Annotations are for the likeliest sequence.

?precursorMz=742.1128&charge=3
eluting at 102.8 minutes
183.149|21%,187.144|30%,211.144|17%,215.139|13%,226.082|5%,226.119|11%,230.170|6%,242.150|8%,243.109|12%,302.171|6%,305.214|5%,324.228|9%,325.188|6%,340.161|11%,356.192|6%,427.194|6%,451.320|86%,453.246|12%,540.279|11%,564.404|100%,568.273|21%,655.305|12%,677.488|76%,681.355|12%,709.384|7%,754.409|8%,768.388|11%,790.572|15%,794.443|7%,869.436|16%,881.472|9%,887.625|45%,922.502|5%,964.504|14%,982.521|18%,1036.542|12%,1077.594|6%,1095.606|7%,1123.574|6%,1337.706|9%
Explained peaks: 451.320: y1 +K[TMTpro], 564.404: y2 +I, 677.488: y3 +L, 790.572: y4 +L, 887.625: y5 +P, 215.139: b2 +TI, 302.171: b3 +S, 754.409: b7, 869.436: b8 +D, 982.521: b9 +I, 1095.606: b10 +L, 1337.706: b12 +QN, 964.504: b9-H2O, 1077.594: b10-H2O, 187.144: a2, 183.149: internal PL-CO, 211.144: internal PL, 226.119: internal PQ, 242.150: internal LQ, 243.109: internal QN, 324.228: internal PLL, 325.188: internal NPL, 340.161: internal PQN, 356.192: internal QNI, 427.194: internal SPQN, 453.246: internal PQNI, 568.273: internal PQNID, 681.355: internal PQNIDI, 305.214: cleaved tag
What it could be:
* TISPQNIDILQNPLLIK[TMTpro] | 0.99
Mods: a TMTpro tag on K17 | Calculated monoisotopic mass: 2223.3163 Da | Mass error: +0.1 ppm | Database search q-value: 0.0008 | Observed mass: 2223.317 Da

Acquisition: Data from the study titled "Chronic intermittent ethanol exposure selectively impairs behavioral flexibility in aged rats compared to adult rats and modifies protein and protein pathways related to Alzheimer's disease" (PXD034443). The sample comes from Rattus norvegicus. Sample details: material: hippocampus; time: young adult (8 weeks old at start); tmt mix: ethanol gavage and water gavage rats; fraction: 9. The digest was prepared with trypsin. The instrument was Q Exactive HF.